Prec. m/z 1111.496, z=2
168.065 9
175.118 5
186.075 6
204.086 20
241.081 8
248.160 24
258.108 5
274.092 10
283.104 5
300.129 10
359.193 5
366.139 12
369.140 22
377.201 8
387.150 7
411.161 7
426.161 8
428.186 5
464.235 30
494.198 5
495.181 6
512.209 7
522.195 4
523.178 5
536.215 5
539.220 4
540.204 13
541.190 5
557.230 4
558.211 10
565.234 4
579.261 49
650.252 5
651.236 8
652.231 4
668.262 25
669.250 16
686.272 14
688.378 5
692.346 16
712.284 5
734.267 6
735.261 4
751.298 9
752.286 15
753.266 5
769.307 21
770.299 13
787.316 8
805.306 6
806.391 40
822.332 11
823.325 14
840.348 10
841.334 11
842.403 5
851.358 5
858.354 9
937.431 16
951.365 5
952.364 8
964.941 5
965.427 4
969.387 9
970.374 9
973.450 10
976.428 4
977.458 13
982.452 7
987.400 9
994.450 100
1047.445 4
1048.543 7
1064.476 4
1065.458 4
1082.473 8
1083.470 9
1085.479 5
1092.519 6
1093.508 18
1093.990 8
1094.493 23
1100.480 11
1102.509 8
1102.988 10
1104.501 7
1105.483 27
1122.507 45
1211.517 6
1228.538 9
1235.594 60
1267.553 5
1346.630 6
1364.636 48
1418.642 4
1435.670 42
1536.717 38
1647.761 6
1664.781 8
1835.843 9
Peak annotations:
* 248.16 = y2 +TK
* 377.20 = y3 +E
* 464.24 = y4 +S
* 579.26 = y5 +D
* 692.35 = y6 +I
* 806.39 = y7 +N
* 937.43 = y8 +M
* 994.45 = y9 +G
* 1122.51 = y10 +Q
* 1235.59 = y11 +L
* 1364.64 = y12 +E
* 1435.67 = y13 +A
* 1536.72 = y14 +T
* 1664.78 = y15 +Q
* 1835.84 = y17 +GN
* 982.45 = y18++ +Q
* 387.15 = b3 +EEQ
* 558.21 = b5 +GN
* 686.27 = b6 +Q
* 787.32 = b7 +T
* 858.35 = b8 +A
* 987.40 = b9 +E
* 1100.48 = b10 +L
* 1228.54 = b11 +Q
* 359.19 = y3-H2O
* 976.43 = y9-H2O
* 1104.50 = y10-H2O
* 1105.48 = y10-NH3
* 1346.63 = y12-H2O
* 1418.64 = y13-NH3
* 1647.76 = y15-NH3
* 973.45 = y18-H2O++
* 241.08 = b2-H2O
* 369.14 = b3-H2O
* 426.16 = b4-H2O
* 540.20 = b5-H2O
* 541.19 = b5-NH3
* 668.26 = b6-H2O
* 669.25 = b6-NH3
* 769.31 = b7-H2O
* 770.30 = b7-NH3
* 840.35 = b8-H2O
* 841.33 = b8-NH3
* 969.39 = b9-H2O
* 970.37 = b9-NH3
* 1082.47 = b10-H2O
* 1211.52 = b11-NH3
* 1267.55 = b12-H2O
* 1102.99 = precursor-NH3++
* 258.11 = EQ internal
* 300.13 = QGN internal
* 428.19 = QGNQ internal
* 1083.47 = b10-H2O isotope
Peptide: EEQGNQTAELQGMNIDSETK
Conf.: 99%
Could also be: none in contention
Modified residues: none | Bond coverage: 16 of 19 | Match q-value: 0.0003 | Protein's organism: Homo sapiens

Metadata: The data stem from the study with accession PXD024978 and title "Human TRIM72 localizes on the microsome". The sample originates from Homo sapiens. Sample conditions: strain: HEK293T; material: TRIM72-bound microvesicle fraction (size exclusion chromatography); genotype: overexpression of 2xStrep-tagged human TRIM72; time: 48 h after transfection; extract: streptactin affinity purification and size exclusion fraction, FASP digest. Digest: trypsin. Instrument used: Q Exactive. Fragmentation used: HCD.